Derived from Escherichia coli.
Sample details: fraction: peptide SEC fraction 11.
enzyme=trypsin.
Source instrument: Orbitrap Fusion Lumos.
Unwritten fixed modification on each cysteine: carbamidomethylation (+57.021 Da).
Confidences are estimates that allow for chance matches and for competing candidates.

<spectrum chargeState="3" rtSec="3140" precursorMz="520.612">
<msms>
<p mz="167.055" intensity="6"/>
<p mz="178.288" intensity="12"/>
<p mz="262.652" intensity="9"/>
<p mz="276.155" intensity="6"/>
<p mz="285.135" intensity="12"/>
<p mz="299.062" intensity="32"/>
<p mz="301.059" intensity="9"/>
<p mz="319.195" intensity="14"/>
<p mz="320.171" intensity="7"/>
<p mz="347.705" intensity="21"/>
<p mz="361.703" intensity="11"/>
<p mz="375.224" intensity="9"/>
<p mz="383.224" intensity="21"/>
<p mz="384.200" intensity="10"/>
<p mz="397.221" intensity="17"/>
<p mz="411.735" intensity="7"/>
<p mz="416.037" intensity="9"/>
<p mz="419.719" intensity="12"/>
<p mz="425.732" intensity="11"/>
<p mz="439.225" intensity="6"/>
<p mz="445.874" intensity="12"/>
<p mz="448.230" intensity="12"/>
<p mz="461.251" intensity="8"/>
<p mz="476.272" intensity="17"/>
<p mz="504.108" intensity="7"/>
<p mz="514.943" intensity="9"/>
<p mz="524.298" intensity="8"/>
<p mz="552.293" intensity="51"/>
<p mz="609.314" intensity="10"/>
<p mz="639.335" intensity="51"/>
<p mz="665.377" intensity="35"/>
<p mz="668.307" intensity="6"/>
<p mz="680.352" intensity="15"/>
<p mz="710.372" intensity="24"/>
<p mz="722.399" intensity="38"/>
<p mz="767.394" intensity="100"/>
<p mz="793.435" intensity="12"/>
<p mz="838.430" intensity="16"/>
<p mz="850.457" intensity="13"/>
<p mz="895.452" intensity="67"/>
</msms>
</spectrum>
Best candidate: FHGPIIGAGAYTVEK
Chance of being right: 0.99
Theoretical neutral mass: 1558.8144 Da
From protein: N-ethylmaleimide reductase (nemA, P77258)
Location: 294-308
Taxon: Escherichia coli
Order taken from the database: F1-H2, G3-I5, E14-K15
Fragment assignments: y2 at 276.16; b2 at 285.14; y5(2+) at 320.17; b7(2+) at 361.70; y3 at 375.22; y7(2+) at 384.20; b8(2+) at 397.22; y8(2+) at 419.72; b9(2+) at 425.73; y9-H2O(2+) at 439.23; y9(2+) at 448.23; b10(2+) at 461.25; y4 at 476.27; a5 at 524.30; b5 at 552.29; y5 at 639.34; b6 at 665.38; y6 at 710.37; b7 at 722.40; y7 at 767.39; b8 at 793.44; y8 at 838.43; b9 at 850.46; y9 at 895.45